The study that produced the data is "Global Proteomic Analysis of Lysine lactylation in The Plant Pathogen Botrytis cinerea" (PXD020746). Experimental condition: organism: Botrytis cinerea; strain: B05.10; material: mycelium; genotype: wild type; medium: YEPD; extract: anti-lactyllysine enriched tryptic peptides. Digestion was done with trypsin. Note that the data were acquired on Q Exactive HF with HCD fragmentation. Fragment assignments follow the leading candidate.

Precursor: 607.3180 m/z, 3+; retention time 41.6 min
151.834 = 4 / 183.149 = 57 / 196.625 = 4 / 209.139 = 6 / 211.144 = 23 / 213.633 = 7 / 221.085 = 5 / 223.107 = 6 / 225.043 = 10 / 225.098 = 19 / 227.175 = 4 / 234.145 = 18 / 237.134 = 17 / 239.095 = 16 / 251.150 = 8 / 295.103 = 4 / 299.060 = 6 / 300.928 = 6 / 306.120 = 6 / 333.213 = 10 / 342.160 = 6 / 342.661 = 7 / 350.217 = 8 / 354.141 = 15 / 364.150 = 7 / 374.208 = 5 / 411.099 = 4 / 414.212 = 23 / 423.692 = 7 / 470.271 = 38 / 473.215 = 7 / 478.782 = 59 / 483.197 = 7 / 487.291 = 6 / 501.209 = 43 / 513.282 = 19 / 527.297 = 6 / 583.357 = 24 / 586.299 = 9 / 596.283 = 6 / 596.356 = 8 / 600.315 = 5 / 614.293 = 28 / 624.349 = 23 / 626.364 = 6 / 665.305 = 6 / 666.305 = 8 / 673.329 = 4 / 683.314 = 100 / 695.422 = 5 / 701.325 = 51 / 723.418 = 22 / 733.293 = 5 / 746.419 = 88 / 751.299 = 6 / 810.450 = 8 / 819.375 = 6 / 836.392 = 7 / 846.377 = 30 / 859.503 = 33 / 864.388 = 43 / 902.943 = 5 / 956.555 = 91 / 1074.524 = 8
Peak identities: y2+ +SK 234.15 | y3+ +V 333.21 | y4+ +H 470.27 | y5+ +L 583.36 | y6+ +Y 746.42 | y7+ +I 859.50 | y8+ +P 956.56 | y8++ 478.78 | b2+ +HS 225.10 | b3+ +E 354.14 | b4+ +F 501.21 | b5+ +I 614.29 | b6+ +S 701.33 | b7+ +Y 864.39 | b9+ +PI 1074.52 | b4-H2O+ 483.20 | b5-H2O+ 596.28 | b6-H2O+ 683.31 | b6-H2O++ 342.16 | b7-H2O+ 846.38 | b7-H2O++ 423.69 | a4+ 473.22 | a5+ 586.30 | a6+ 673.33 | a7+ 836.39 | int. PI-CO 183.15 | int. HV-CO 209.14 | int. PI 211.14 | int. HV 237.13 | int. LH 251.15 | int. LHV 350.22 | int. SEF 364.15 | int. YPI 374.21 | int. YLH 414.21 | int. PIYL 487.29 | int. YLHV 513.28 | int. IYLH 527.30 | int. PIYLH 624.35 | int. PIYLHV 723.42
Putative peptide: HSEFISYPIYLHVSK
Match confidence: 0.99
Runners-up: none found
PTMs: none
Formula: C87H126N20O23
Precursor mass error: +0.9 ppm
Backbone bonds with an ion: 12 of 14
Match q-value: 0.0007
Observed mass: 1818.932 Da